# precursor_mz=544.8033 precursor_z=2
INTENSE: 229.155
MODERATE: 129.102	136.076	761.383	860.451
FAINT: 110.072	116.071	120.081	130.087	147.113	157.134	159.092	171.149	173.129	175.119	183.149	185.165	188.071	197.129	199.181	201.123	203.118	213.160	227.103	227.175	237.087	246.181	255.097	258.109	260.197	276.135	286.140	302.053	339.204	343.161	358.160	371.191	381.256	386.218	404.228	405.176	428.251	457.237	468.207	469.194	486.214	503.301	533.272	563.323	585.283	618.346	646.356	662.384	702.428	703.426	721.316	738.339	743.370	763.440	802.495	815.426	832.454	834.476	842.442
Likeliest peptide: KFQELDVPL
Estimated confidence: firm, 98%
Mods: none | Molecular formula: C51H81N11O15 | Calculated monoisotopic mass: 1087.5914 Da | Bonds covered: 5 of 8 | From protein: Family with sequence similarity 186, member A (Fam186a, K3W4Q5) | Residues: 2226-2234 | Taxon: Mus musculus | Precursor neutral mass: 1087.592 Da | Cleavage: one end was not made by the enzyme | Residues whose order the peaks leave open: K1-Q3, P8-L9
What each peak is: 229.155 is y2, 761.383 is b6, 860.451 is b7, 120.081 is imm. F, 646.356 is b5, 832.454 is a7, 276.135 is internal-FQ, 258.109 is internal-QE, 405.176 is internal-FQE, 842.442 is b7-H2O, 743.370 is b6-H2O, 404.228 is b3, 371.191 is internal-QEL, 533.272 is b4, 197.129 is internal-VP, 358.160 is internal-ELD, 386.218 is b3-H2O

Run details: Sample origin: Mus musculus. Conditions of this sample: material: testis; genotype: wild type; time: adult; extract: immunoprecipitate. Protease: trypsin. The instrument used was Q Exactive. Note that fragments of known charge are reported as if singly charged.